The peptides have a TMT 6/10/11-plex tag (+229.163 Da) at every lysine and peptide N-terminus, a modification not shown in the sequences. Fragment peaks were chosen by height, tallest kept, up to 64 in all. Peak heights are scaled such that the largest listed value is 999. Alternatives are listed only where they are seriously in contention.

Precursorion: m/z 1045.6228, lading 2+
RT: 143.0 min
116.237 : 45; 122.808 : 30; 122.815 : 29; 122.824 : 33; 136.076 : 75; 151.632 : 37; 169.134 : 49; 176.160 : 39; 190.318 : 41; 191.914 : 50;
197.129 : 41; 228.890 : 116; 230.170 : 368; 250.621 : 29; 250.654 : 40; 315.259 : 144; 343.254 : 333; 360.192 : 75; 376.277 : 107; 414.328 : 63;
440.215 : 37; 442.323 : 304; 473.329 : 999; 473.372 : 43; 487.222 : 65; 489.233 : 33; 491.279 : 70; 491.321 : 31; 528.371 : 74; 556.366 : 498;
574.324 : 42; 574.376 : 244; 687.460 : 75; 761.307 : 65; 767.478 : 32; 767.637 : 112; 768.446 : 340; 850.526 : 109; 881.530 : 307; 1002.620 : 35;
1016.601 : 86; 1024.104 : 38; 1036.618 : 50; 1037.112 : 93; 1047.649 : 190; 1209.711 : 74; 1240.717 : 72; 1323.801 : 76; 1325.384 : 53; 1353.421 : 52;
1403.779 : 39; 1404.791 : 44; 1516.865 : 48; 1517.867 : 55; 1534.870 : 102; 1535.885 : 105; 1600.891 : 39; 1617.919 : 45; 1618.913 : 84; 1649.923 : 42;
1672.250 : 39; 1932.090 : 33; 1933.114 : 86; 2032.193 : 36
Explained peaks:
  473.329 y2
  556.366 b3
  230.170 intact tag
  768.446 b5
  343.254 b1
  881.530 b6
  442.323 b2
  574.376 y3
  315.259 a1
  850.526 y5
  376.277 y1
  1535.885 y11 isotope
  1534.870 y11
  1037.112 precursor-NH3^2+
  1618.913 b12 isotope
  136.076 imm Y
  687.460 y4
  360.192 int YPV
  528.371 a3
  1209.711 y8
  1240.717 b9
  414.328 a2
  1517.867 b11 isotope
  1036.618 precursor-H2O^2+
  169.134 int PV-CO
  1516.865 b11
  1617.919 b12
  1404.791 b10 isotope
  574.324 int PVYLT
  197.129 int PV
  1403.779 b10
  1600.891 b12-NH3
  440.215 int NPDL
  489.233 int PDLY
Assignment: LVNPDLYPVYLTPK, probability 99%
PTMs: only the fixed ones | Precursor error: +3.9 ppm | Matched intensity: 76% | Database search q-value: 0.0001 | Measured neutral mass: 2089.231 Da

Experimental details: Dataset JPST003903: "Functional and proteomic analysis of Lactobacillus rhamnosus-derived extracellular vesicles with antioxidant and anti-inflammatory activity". Taxonomy: Lacticaseibacillus rhamnosus. Experimental condition: strain: BS-Pro-8 (KCTC 15876BP); material: bacterial vesicles (extracellular vesicles and cell-derived vesicles, pooled); method: TMT 6-plex, nano-LC C18, Orbitrap Exploris 480; tmt channels: extracellular vesicles and cell-derived vesicles. The protease used was trypsin. Fragmentation: HCD.